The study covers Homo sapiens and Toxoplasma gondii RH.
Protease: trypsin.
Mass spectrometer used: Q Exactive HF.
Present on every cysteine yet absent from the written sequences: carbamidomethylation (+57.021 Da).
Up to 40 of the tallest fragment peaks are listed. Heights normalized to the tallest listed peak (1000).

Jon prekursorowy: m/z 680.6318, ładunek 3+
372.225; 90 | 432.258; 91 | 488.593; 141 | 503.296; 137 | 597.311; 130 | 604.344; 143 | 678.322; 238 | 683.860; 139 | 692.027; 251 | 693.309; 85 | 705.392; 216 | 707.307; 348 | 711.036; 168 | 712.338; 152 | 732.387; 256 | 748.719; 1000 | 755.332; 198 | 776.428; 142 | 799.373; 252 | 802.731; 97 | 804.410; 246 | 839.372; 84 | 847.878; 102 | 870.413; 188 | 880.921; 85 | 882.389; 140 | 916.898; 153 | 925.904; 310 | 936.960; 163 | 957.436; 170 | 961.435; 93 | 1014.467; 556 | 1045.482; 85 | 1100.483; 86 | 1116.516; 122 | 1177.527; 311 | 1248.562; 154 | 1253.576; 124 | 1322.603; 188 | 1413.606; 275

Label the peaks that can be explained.
y5 597.311
y6 712.338
y7 799.373
y8 870.413
y9 957.436
y10 1014.467
y11 1177.527
y12 1248.562
y14²⁺ 755.332

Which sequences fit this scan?
DSQTVTCAYGSASN(+0.98)ADVHR (confidence 0.98)